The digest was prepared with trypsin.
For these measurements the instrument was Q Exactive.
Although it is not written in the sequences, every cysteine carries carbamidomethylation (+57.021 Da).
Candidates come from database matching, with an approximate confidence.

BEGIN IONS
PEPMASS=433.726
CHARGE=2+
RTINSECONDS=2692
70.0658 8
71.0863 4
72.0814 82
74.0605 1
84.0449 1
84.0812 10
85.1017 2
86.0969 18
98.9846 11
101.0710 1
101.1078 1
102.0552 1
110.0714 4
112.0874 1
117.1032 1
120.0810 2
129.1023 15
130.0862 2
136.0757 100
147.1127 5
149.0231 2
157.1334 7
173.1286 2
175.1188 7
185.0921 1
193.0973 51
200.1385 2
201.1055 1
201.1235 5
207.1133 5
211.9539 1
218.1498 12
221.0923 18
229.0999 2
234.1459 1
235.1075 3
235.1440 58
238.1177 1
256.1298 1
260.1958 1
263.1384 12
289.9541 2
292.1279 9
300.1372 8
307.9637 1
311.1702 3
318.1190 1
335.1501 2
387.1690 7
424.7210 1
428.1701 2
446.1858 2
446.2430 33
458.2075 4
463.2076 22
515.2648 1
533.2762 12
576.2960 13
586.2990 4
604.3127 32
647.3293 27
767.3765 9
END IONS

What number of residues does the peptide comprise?
Residue count: 8.

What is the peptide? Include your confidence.
VYASPMAK - firm, 99%

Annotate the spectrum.
70.0658 -> P immonium, 72.0814 -> V immonium, 84.0812 -> K-NH3 immonium, 101.1078 -> K immonium, 129.1023 -> y1-H2O, 130.0862 -> y1-NH3, 136.0757 -> Y immonium, 147.1127 -> y1, 185.0921 -> internal-SP, 200.1385 -> y2-H2O, 201.1055 -> internal-PM-CO, 201.1235 -> y2-NH3, 207.1133 -> internal-YA-CO, 218.1498 -> y2, 229.0999 -> internal-PM, 235.1075 -> internal-YA, 235.1440 -> a2, 238.1177 -> internal-ASP-H2O, 256.1298 -> internal-ASP, 263.1384 -> b2, 300.1372 -> internal-PMA, 387.1690 -> internal-ASPM, 424.7210 -> prec-H2O^2, 446.2430 -> y4, 515.2648 -> y5-H2O, 533.2762 -> y5, 586.2990 -> y6-H2O, 604.3127 -> y6, 767.3765 -> y7
Probably co-isolated: GYAIQCR/2 at m/z 434.21, with 175.1188 -> y1, 221.0923 -> b2, 292.1279 -> b3, 335.1501 -> y2, 463.2076 -> y3, 576.2960 -> y4, 647.3293 -> y5